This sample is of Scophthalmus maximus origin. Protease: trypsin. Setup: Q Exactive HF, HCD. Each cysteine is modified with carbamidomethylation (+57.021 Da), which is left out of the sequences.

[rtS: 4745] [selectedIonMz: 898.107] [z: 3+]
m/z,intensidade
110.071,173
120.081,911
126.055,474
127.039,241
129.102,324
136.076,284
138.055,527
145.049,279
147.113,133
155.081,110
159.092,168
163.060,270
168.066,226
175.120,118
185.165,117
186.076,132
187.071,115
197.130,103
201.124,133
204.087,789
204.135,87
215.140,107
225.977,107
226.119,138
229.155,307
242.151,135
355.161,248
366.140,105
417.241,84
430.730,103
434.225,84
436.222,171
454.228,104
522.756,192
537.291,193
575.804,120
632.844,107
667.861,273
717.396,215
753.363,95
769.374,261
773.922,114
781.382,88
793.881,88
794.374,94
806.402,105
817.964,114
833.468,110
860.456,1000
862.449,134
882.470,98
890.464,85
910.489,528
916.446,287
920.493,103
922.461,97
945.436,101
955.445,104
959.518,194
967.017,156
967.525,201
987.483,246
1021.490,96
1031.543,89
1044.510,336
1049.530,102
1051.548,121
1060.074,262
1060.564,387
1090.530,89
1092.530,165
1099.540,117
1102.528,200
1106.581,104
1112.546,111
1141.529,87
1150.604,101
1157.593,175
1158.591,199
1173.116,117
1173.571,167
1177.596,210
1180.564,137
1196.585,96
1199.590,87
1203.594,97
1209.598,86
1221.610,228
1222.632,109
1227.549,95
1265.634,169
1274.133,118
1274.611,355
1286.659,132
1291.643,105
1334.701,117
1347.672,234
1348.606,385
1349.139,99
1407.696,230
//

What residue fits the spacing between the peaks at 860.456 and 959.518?
Here the gap is 99.062, a match for valine (V) with its residue mass of 99.068.

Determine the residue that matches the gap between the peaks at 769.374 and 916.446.
The gap comes to 147.072. The residue that fits is phenylalanine (F), residue mass 147.068.

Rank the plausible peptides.
VGAHFWAFQLQGEDFVPDIVTMGK
Confidence in the match: 0.90

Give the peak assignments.
m/z 147.113: y1
m/z 204.135: y2
m/z 436.222: y4
m/z 860.456: y8
m/z 430.730: y8(2+)
m/z 959.518: y9
m/z 1106.581: y10
m/z 1221.610: y11
m/z 1407.696: y13
m/z 769.374: b7
m/z 916.446: b8
m/z 1044.510: b9
m/z 522.756: b9(2+)
m/z 1157.593: b10
m/z 793.881: b14(2+)
m/z 1203.594: y11-18
m/z 129.102: a2
m/z 110.071: H immonium
m/z 120.081: F immonium
m/z 159.092: W immonium
m/z 1158.591: b10 13C

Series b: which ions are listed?
b7, b8, b9, b10 and b14.

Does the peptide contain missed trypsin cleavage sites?
No.

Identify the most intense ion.
The ion y8 gives the peak at m/z 860.456; it corresponds to the last 8 residues (PDIVTMGK), charge 1+.

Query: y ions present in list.
y1, y2, y4, y8, y9, y10, y11 and y13.